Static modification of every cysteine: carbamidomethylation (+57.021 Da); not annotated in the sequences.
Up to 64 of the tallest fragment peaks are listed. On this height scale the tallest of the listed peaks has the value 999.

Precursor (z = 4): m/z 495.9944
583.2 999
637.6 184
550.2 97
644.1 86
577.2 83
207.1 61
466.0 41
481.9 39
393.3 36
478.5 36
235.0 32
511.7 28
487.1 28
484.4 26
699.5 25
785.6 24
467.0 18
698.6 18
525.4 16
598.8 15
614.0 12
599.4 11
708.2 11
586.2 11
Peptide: AYVDHPQTHFPLNEQGK, strong, 90%
Modifications: none
Chemical formula: C89H129N25O27
Precursor mass error: -0.2 ppm
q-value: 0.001
From protein: 33 kDa chaperonin (hslO, A6QEG4)
Residues: 89-105
Species: Staphylococcus aureus
Stretches of unproven order: P6-F10, P11-K17
Fragment assignments:
a2 207.1
b2 235.0
y7²⁺ 393.3
y12³⁺ 466.0
y13³⁺ 511.7
y14³⁺ 550.2
y15³⁺ 583.2
b5 586.2
y16³⁺ 637.6
y7 785.6

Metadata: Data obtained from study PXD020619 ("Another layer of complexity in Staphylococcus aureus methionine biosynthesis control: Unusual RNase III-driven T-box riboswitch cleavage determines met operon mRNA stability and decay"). Species sampled: Staphylococcus aureus subsp. aureus str. Newman. The sample: strain: Newman; material: cells; medium: chemically defined medium without methionine; treatment: methionine addition after methionine deprivation; dose: 10 mM methionine. Proteins were subjected to digestion with trypsin. The fragment scans are low resolution (about ±0.5 m/z).